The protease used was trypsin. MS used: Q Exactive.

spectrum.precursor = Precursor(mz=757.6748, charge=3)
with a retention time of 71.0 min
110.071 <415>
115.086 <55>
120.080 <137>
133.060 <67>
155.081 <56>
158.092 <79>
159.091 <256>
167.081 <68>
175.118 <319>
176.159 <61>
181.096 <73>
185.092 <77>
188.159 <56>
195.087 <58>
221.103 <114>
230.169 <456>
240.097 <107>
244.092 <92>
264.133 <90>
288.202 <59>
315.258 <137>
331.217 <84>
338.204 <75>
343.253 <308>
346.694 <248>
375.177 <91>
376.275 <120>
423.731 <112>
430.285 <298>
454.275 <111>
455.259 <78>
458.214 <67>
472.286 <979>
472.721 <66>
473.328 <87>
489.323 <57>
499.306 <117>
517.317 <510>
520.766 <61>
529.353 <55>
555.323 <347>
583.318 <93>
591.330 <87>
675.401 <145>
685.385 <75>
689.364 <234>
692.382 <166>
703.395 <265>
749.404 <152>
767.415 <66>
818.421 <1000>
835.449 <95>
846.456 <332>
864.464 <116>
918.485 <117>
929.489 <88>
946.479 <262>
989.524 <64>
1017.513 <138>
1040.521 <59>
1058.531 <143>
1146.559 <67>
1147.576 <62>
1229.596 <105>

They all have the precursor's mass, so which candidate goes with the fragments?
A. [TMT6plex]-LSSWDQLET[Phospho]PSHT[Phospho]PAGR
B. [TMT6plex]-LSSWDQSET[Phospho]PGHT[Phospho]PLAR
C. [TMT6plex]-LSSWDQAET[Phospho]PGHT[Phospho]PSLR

Candidate C, [TMT6plex]-LSSWDQAET[Phospho]PGHT[Phospho]PSLR. b and y ion matches: 7 for A, 7 for B and 12 for C.

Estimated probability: 99%
Annotation: 110.071 -> immonium H, 155.081 -> int(PG), 158.092 -> y1-NH3+, 159.091 -> immonium W, 167.081 -> int(PS-H2O), 175.118 -> y1+, 185.092 -> int(PS), 195.087 -> int(GH), 230.169 -> whole tag, 244.092 -> int(DQ), 288.202 -> y2+, 315.258 -> a1+, 343.253 -> b1+, 346.694 -> y6-H3PO4++, 423.731 -> y8-H3PO4++, 430.285 -> b2+, 454.275 -> y4-H2O+, 455.259 -> y4-NH3+, 472.286 -> y4+, 472.721 -> y8++, 489.323 -> a3+, 499.306 -> b3-H2O+, 517.317 -> b3+, 555.323 -> y5-H3PO4+, 675.401 -> a4+, 685.385 -> b4-H2O+, 692.382 -> y6-H3PO4+, 703.395 -> b4+, 749.404 -> y7-H3PO4+, 818.421 -> b5+, 846.456 -> y8-H3PO4+, 918.485 -> a6+, 946.479 -> b6+, 989.524 -> a7+, 1017.513 -> b7+, 1146.559 -> b8+, 1229.596 -> b9-H3PO4+